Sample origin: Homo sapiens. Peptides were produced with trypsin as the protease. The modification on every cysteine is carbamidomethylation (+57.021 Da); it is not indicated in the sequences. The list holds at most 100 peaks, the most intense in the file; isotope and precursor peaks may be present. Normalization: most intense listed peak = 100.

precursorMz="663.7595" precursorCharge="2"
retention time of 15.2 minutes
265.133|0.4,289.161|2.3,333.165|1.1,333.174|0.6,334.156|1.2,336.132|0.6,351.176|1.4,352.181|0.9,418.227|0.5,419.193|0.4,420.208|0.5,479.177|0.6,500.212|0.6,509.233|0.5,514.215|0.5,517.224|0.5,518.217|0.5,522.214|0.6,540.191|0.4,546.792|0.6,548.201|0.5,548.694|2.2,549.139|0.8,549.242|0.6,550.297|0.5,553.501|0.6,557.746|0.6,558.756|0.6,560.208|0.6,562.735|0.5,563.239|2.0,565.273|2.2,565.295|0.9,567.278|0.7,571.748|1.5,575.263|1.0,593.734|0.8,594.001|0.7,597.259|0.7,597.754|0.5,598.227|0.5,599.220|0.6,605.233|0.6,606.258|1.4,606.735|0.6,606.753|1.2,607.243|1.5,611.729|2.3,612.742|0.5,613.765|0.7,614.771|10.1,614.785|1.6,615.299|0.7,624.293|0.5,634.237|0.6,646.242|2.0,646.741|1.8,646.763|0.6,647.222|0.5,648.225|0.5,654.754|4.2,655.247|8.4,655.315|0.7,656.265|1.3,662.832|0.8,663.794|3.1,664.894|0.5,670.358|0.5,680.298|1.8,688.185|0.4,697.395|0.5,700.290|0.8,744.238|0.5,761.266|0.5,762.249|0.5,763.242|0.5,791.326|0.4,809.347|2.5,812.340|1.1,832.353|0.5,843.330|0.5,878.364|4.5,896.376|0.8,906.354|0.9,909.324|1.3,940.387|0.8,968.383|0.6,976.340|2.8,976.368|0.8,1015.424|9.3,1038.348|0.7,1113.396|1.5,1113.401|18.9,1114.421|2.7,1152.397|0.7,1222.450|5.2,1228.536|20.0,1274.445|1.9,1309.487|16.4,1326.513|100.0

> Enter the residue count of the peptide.
10 residues long.

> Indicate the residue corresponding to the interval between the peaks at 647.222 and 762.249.
The observed gap, 115.027, agrees with the residue mass of aspartate (D), 115.027.

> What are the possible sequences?
#1 NVHS(ph)EDFENR [99%]

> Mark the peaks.
ion	m/z
y2	289.161
b3-H2O	333.165
b3-NH3	334.156
b3	351.176
y8-H2O^2+	548.201
y8-NH3^2+	548.694
b5-H3PO4	549.242
y9-H3PO4^2+	557.746
y4	565.273
y9-NH3^2+	598.227
y9^2+	606.735
prec-H3PO4^2+	614.771
b5	647.222
prec-H2O^2+	654.754
prec-NH3^2+	655.247
y5	680.298
b6-H2O	744.238
b6	762.249
y6-H2O	791.326
y6	809.347
y7-H3PO4	878.364
b7	909.324
b8-H3PO4	940.387
y7	976.340
y8-H3PO4	1015.424
b8	1038.348
y8	1113.401
b9	1152.397
prec	1326.513

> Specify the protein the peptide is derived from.
Activity-dependent neuroprotector homeobox protein (ADNP, Q9H2P0), residues 95 to 104.